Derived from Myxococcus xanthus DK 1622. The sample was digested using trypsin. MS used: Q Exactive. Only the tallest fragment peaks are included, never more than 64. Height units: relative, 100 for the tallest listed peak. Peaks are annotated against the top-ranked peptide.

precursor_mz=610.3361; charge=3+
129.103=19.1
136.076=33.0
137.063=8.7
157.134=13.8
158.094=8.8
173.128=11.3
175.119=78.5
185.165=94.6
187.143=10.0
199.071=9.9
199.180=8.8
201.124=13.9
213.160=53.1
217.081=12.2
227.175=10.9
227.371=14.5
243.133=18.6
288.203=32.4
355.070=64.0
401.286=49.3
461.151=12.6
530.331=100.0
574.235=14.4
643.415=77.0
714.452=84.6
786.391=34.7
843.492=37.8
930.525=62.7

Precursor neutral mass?
1827.986 Da = 3 × (m/z − 1.00728).

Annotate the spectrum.
y1-NH3 at 158.09, LS-CO internal at 173.13, y1 at 175.12, a2 at 185.17, SE-H2O internal at 199.07, LL-CO internal at 199.18, LS internal at 201.12, b2 at 213.16, SE internal at 217.08, LL internal at 227.18, EL internal at 243.13, y2 at 288.20, y3 at 401.29, SDEE internal at 461.15, y4 at 530.33, y5 at 643.42, y6 at 714.45, b7 at 786.39, y7 at 843.49, y8 at 930.53

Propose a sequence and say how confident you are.
LVLSDEELSEALELLR (confidence 99%)